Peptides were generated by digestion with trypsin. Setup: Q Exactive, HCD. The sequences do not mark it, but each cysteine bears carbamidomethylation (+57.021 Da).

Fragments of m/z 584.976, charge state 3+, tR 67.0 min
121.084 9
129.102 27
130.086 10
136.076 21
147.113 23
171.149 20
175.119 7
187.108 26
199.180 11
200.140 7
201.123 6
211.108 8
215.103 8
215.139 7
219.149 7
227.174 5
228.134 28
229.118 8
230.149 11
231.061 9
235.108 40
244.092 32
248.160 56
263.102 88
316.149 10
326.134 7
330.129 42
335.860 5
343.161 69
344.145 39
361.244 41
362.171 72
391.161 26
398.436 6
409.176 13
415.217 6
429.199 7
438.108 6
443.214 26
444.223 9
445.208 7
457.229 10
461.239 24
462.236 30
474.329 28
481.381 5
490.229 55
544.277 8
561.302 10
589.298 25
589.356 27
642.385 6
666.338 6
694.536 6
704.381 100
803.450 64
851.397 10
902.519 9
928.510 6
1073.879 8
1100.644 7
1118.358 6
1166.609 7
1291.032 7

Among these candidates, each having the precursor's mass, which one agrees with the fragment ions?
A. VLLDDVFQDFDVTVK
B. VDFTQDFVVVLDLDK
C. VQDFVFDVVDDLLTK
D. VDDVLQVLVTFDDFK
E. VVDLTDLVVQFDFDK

Answer: C
Matched b and y ions by option: 1 for A, 3 for B, 13 for C, 4 for D and 1 for E.

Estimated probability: 99%
Labelled peaks:
* 704.381 = y6
* 263.102 = int DF
* 362.171 = int DFV
* 343.161 = b3
* 803.450 = y7
* 248.160 = y2
* 490.229 = b4
* 330.129 = int VDD
* 361.244 = y3
* 235.108 = int DF-CO
* 344.145 = int DDL
* 244.092 = int QD
* 462.236 = a4
* 228.134 = b2
* 474.329 = y4
* 589.356 = y5
* 129.102 = y1-H2O
* 443.214 = int VDDL
* 187.108 = int DV-CO
* 391.161 = int QDF
* 589.298 = b5
* 461.239 = int VFDV
* 147.113 = y1
* 230.149 = y2-H2O
* 199.180 = int LL-CO
* 457.229 = int DDLL
* 561.302 = a5
* 130.086 = y1-NH3
* 851.397 = b7
* 902.519 = y8
* 231.061 = int DD
* 211.108 = b2-NH3
* 229.118 = int DL
* 215.103 = int DV
* 215.139 = int LT
* 429.199 = int DVVD
* 326.134 = b3-NH3
* 200.140 = a2
* 201.123 = int DL-CO
* 227.174 = int LL